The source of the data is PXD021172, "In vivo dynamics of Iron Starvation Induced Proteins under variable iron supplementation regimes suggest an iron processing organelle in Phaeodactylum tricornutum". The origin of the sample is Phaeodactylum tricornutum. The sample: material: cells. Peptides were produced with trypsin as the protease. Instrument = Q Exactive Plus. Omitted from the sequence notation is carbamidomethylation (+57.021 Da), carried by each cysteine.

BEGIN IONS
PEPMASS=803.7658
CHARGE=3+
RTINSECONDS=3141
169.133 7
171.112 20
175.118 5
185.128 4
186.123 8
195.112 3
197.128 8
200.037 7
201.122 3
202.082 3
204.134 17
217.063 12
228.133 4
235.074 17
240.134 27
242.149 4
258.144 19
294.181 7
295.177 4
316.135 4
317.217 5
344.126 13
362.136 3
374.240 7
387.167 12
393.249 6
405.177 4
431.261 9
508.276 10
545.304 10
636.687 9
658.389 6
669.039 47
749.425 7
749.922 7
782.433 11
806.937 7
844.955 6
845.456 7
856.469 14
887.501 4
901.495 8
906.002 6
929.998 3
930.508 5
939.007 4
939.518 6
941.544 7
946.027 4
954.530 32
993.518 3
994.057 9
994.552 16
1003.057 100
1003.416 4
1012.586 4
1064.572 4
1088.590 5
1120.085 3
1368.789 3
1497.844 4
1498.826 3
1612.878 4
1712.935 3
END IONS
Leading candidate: AVSM[+15.9949]PPVVDESLRAPSVLNGGLGK (99%)
Mods: oxidation on M4
Calculated mass: 2408.2733 Da
Precursor mass error: +0.9 ppm
Bonds covered: 17 of 23
Taxon: Phaeodactylum tricornutum
Order not fixed by the main ion series: A1-V2, S11-R13, P15-V17, G23-K24
Assignments:
mz,ion
169.133,int(PV-CO)
171.112,b2
186.123,y2-H2O
195.112,int(PP)
197.128,int(PV)
201.122,int(SL)
204.134,y2
217.063,int(SM[+15.9949]-H2O)
228.133,int(LN)
235.074,int(SM[+15.9949])
240.134,b3-H2O
258.144,b3
294.181,int(PPV)
317.217,y3
374.240,y4
387.167,b4-H2O
393.249,int(PPVV)
405.177,b4
431.261,y5
508.276,int(PPVVD)
545.304,y6
658.389,y7
749.425,y15 2+
749.922,y15 2+ isotope
782.433,p-CH4SO 3+
806.937,y16 2+
856.469,y17 2+
906.002,y18 2+
941.544,y10
946.027,y19-NH3 2+
954.530,y19 2+
994.057,y20-H2O 2+
994.552,y20-H2O 2+ isotope
1003.057,y20 2+
1012.586,y11
1120.085,y22 2+
1368.789,y14
1497.844,y15
1612.878,y16